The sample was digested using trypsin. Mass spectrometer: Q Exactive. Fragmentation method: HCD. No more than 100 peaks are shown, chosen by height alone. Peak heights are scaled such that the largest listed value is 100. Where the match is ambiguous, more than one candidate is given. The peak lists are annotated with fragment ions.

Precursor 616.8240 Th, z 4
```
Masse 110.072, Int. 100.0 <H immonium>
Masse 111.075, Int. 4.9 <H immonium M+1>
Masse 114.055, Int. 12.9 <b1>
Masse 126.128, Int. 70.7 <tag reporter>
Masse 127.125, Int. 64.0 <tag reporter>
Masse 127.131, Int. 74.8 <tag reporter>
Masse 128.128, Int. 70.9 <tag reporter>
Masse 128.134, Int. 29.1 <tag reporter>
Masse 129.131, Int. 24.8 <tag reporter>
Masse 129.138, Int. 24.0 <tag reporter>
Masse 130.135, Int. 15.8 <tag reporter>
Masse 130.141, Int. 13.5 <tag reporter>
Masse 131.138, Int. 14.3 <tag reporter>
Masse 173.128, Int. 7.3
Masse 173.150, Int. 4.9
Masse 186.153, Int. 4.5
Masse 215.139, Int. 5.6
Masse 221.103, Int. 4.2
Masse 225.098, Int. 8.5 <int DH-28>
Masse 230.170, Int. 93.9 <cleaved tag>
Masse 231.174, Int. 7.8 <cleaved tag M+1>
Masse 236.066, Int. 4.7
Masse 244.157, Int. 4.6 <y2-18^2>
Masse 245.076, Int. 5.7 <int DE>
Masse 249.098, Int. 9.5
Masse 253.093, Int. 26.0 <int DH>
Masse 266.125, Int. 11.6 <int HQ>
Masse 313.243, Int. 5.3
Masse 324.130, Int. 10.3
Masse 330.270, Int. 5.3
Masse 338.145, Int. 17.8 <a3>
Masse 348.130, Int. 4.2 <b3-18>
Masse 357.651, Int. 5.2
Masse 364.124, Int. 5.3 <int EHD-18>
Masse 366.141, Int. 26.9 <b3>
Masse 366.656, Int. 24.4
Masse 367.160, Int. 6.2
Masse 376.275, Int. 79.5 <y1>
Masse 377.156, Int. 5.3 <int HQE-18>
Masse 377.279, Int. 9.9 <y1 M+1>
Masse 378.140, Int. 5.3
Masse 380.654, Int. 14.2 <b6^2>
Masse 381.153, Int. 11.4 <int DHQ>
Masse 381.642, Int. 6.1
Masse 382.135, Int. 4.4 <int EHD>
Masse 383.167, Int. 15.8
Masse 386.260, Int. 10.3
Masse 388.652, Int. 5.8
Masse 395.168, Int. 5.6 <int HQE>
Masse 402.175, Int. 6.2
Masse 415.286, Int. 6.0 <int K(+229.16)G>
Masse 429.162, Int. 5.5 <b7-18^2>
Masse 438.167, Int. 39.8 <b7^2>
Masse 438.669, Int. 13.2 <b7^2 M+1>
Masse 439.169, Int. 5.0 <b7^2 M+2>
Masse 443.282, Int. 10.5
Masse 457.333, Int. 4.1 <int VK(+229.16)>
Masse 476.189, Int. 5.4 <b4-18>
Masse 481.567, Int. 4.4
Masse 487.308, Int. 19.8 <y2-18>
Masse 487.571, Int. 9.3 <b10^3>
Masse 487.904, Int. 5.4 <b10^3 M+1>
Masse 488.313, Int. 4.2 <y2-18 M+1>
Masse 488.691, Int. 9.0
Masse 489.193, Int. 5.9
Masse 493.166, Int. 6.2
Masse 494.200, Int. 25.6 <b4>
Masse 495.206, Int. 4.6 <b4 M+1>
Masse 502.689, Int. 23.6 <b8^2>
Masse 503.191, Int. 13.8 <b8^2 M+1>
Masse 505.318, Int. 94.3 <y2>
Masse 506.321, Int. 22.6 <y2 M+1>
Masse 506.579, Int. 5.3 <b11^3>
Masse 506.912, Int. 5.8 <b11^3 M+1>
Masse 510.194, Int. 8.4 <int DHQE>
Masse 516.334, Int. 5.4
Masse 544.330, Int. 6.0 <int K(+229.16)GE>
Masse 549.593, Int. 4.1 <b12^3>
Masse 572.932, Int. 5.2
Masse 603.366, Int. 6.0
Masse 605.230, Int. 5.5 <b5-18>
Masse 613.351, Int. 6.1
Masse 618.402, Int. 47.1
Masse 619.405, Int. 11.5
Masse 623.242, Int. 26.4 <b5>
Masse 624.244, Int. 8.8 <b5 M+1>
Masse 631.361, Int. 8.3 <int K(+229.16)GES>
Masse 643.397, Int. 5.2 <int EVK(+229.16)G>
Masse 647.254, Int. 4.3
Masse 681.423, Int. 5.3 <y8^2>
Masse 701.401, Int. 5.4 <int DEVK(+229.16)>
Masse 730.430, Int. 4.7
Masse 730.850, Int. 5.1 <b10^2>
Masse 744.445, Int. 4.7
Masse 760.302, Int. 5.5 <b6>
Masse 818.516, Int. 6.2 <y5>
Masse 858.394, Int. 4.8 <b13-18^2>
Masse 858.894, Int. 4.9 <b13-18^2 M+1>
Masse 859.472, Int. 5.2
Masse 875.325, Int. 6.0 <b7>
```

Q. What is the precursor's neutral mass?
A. 2463.267 Da, i.e. (m/z − 1.00728) × 4.

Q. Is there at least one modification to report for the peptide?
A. Yes. Modification(s): acetylation on the N-terminus, a TMT 6/10/11-plex tag on K10 and a TMT 6/10/11-plex tag on K17.

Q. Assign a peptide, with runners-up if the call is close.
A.
  (+42.01)-ADHQEHDEVK(+229.16)GESLLEK(+229.16), 99%

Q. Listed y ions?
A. y1, y2, y5 and y8.